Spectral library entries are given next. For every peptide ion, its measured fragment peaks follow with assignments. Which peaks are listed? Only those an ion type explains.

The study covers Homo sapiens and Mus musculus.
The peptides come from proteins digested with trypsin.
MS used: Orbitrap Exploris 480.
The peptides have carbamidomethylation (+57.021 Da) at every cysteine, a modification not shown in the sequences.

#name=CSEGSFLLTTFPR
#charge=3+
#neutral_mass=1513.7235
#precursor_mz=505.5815
m/z, intensidad, asignación
120.081, 0.539, Imm-F
133.043, 0.186, a_1
158.092, 0.043, y_1-NH3
175.108, 0.045, TT-CO internal
175.119, 0.185, y_1
185.092, 0.052, TT-H2O internal
203.102, 0.049, TT internal
217.081, 0.045, SE internal
220.075, 0.086, a_2
230.059, 0.045, b_2-H2O
248.070, 0.074, b_2
255.145, 0.441, y_2-NH3
272.171, 0.263, y_2
274.103, 0.067, SEG internal
358.708, 0.023, y_6-H2O^2
359.102, 0.081, b_3-H2O
377.112, 0.055, b_3
402.213, 0.078, y_3-NH3
419.240, 0.275, y_3
434.131, 0.047, b_4
502.277, 0.032, y_4-H2O
503.155, 0.103, b_5-H2O
520.287, 0.511, y_4
521.165, 0.053, b_5
603.327, 0.037, y_5-H2O
621.335, 1.000, y_5
640.238, 0.035, a_6
650.224, 0.112, b_6-H2O
668.234, 0.106, b_6
716.409, 0.196, y_6-H2O
734.419, 0.430, y_6
753.322, 0.022, a_7
763.306, 0.039, b_7-H2O
781.317, 0.049, b_7
829.492, 0.074, y_7-H2O
847.502, 0.024, y_7
976.561, 0.023, y_8-H2O
Est. probability: 99%

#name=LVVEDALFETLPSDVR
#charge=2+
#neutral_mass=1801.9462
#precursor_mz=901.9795
m/z, intensidad, asignación
120.081, 0.029, Imm-F
171.149, 0.033, VV-CO internal
175.119, 0.146, y_1
185.129, 0.024, AL internal
185.165, 0.464, a_2
199.144, 0.038, VV internal
201.123, 0.042, VE-CO internal
213.159, 0.604, b_2
229.118, 0.121, VE internal
245.077, 0.034, ED internal
274.187, 0.908, y_2
298.103, 0.026, EDA-H2O internal
300.155, 0.109, DAL internal
312.228, 0.108, b_3
316.114, 0.106, EDA internal
328.187, 0.032, VVE internal
344.145, 0.190, VED internal
399.224, 0.060, TLPS internal
415.182, 0.126, VEDA internal
429.198, 0.113, EDAL internal
441.270, 0.037, b_4
443.214, 0.032, VVED internal
447.224, 0.025, DALF internal
556.267, 0.105, y_5-NH3
573.299, 0.699, y_5
599.339, 0.041, a_6
609.323, 0.028, b_6-H2O
627.335, 0.139, b_6
669.362, 0.017, y_6-NH3
686.383, 0.196, y_6
740.418, 0.054, b_7
769.421, 0.021, y_7-H2O
787.430, 0.390, y_7
898.463, 0.060, y_8-H2O
916.471, 0.506, y_8
1045.532, 0.037, y_9-H2O
1063.540, 1.000, y_9
1158.615, 0.017, y_10-H2O
1176.625, 0.418, y_10
1247.662, 0.270, y_11
1362.690, 0.277, y_12
1473.726, 0.034, y_13-H2O
1491.732, 0.285, y_13
1590.799, 0.192, y_14
Est. probability: 99%

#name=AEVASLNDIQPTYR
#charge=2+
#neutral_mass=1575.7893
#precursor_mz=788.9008
m/z, intensidad, asignación
143.118, 0.037, VA-CO internal
159.076, 0.051, AS internal
171.112, 0.085, VA internal
173.092, 0.271, a_2
173.128, 0.055, SL-CO internal
175.119, 0.152, y_1
183.112, 0.025, SL-H2O internal
199.107, 0.027, PT internal
201.087, 1.000, b_2
201.122, 0.077, SL internal
229.118, 0.032, EV internal
240.134, 0.064, VAS-H2O internal
258.144, 0.067, VAS internal
272.160, 0.055, a_3
282.144, 0.051, b_3-H2O
300.155, 0.483, b_3
315.166, 0.031, SLN internal
338.183, 0.051, y_2
343.161, 0.062, LND internal
343.197, 0.035, a_4
371.192, 0.089, b_4
430.193, 0.065, SLND internal
430.229, 0.019, a_5
439.227, 0.022, y_3
440.212, 0.058, b_5-H2O
454.229, 0.024, DIQP internal
458.224, 0.046, b_5
518.270, 0.038, y_4-H2O
519.255, 0.138, y_4-NH3
536.282, 0.856, y_4
553.297, 0.025, b_6-H2O
646.330, 0.060, y_5-H2O
647.314, 0.080, y_5-NH3
664.341, 0.300, y_5
777.424, 0.475, y_6
800.377, 0.019, b_8
892.449, 0.299, y_7
989.467, 0.070, y_8-NH3
1006.493, 0.824, y_8
1102.550, 0.024, y_9-NH3
1119.577, 0.378, y_9
1188.600, 0.040, y_10-H2O
1189.585, 0.062, y_10-NH3
1206.609, 0.743, y_10
1259.637, 0.043, y_11-H2O
1260.630, 0.056, y_11-NH3
1277.646, 0.490, y_11
1376.718, 0.076, y_12
Est. probability: 99%